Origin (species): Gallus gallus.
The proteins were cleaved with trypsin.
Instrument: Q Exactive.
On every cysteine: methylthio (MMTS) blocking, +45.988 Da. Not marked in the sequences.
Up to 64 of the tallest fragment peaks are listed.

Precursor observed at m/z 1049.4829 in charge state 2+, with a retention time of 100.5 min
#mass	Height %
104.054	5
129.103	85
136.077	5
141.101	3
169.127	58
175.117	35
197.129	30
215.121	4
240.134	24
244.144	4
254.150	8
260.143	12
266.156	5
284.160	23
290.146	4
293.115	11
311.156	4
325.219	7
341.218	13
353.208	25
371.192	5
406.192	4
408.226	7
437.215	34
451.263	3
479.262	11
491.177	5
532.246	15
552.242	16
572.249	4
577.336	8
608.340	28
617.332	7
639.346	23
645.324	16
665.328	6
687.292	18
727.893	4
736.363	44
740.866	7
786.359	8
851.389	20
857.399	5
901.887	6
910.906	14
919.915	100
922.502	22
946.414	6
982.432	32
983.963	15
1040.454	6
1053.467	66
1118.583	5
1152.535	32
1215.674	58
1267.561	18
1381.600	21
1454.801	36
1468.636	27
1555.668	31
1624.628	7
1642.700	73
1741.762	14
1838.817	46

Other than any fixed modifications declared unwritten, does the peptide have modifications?
Modifications to report: none.

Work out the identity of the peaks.
175.117 [y1 +R], 290.146 [y2 +D], 437.215 [y3 +F], 552.242 [y4 +D], 665.328 [y5 +L], 736.363 [y6 +A], 851.389 [y7 +D], 982.432 [y8 +M], 1053.467 [y9 +A], 1152.535 [y10 +V], 1267.561 [y11 +D], 1381.600 [y12 +N], 1468.636 [y13 +S], 1555.668 [y14 +S], 1642.700 [y15 +S], 1741.762 [y16 +V], 1838.817 [y17 +P], 919.915 [y17^2], 983.963 [y18^2 +K], 260.143 [b2 +MK], 910.906 [y17-18^2], 197.129 [int. PV], 284.160 [int. PVS], 371.192 [int. PVSS], 104.054 [M immonium]

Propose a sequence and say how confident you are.
MKPVSSSNDVAMDALDFDR
Probability: 99%
Alternative assignments: nothing close